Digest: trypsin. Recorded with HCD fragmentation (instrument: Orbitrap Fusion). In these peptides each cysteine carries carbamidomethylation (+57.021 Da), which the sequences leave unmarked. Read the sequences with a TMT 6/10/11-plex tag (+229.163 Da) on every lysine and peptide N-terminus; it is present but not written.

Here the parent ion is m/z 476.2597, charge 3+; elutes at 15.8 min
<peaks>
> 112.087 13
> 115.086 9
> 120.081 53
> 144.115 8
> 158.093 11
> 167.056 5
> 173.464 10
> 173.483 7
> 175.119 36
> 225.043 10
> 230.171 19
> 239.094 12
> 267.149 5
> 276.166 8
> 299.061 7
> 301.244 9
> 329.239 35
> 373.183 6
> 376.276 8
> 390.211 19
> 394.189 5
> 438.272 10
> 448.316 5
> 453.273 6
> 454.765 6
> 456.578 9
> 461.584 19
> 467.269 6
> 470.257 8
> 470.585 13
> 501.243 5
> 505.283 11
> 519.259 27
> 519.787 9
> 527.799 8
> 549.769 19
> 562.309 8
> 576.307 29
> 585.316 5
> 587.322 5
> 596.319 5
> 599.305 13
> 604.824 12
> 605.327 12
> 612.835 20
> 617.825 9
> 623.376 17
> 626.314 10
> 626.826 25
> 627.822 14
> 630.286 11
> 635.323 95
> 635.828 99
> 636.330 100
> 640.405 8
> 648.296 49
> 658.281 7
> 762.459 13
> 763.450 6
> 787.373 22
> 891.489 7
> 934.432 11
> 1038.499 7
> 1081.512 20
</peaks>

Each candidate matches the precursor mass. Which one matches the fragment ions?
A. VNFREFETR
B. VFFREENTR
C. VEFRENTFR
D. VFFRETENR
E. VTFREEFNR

Answer: B

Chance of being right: 99%
Assignments: 112.087 Imm-R-17; 120.081 Imm-F; 158.093 y(1)-17; 175.119 y(1); 230.171 cleaved tag; 276.166 y(2); 301.244 a(1); 329.239 b(1); 373.183 y(3)-17; 390.211 y(3); 394.189 y(6)-17^2+; 448.316 a(2); 454.765 b(5)^2+; 470.257 parent-18^3+; 470.585 parent-17^3+; 501.243 y(4)-18; 519.259 y(4); 549.769 y(8)^2+; 576.307 b(7)^2+; 617.825 b(8)-18^2+; 623.376 b(3); 626.826 b(8)^2+; 630.286 y(5)-18; 648.296 y(5); 762.459 b(4)-17; 787.373 y(6)-17; 891.489 b(5)-17; 934.432 y(7)-17; 1081.512 y(8)-17